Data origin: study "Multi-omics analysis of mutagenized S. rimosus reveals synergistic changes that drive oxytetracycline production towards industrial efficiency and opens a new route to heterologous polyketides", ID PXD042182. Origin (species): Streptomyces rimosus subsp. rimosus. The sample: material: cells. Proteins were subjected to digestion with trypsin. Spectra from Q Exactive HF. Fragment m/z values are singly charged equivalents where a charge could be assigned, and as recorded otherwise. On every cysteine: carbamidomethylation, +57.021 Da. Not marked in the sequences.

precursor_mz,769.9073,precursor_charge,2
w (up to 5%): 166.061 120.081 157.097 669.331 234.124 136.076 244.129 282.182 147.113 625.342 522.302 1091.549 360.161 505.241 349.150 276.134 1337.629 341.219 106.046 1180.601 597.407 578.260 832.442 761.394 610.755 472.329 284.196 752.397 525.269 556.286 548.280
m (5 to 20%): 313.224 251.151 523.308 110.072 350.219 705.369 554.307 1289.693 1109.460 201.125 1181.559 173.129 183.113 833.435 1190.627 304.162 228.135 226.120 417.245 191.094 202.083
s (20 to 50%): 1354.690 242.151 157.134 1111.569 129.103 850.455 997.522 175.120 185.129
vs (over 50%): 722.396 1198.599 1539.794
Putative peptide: AIGVSNFQPAHLER
Conf.: 99%
Precursor mass error: -0.1 ppm; Cleavages seen: 12 of 13; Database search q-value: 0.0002; Stretches of unproven order: A1-I2
Peak labels: imm H = 110.072, imm F = 120.081, int. GV-CO = 129.103, int. GV = 157.097, a_2+ = 157.134, y_1+ = 175.120, b_2+ = 185.129, int. SN = 202.083, int. QP = 226.120, b_3+ = 242.151, int. GVS = 244.129, int. HL = 251.151, int. FQ = 276.134, y_2+ = 304.162, a_4+ = 313.224, b_4+ = 341.219, int. SNF = 349.150, y_3+ = 417.245, b_6-NH3+ = 525.269, y_4+ = 554.307, y_9++ = 556.286, y_5+ = 625.342, y_12-NH3++ = 669.331, y_6-NH3+ = 705.369, y_6+ = 722.396, precursor-NH3++ = 761.394, y_7-H2O+ = 832.442, y_7-NH3+ = 833.435, y_7+ = 850.455, y_8+ = 997.522, y_9+ = 1111.569, y_10+ = 1198.599, y_12+ = 1354.690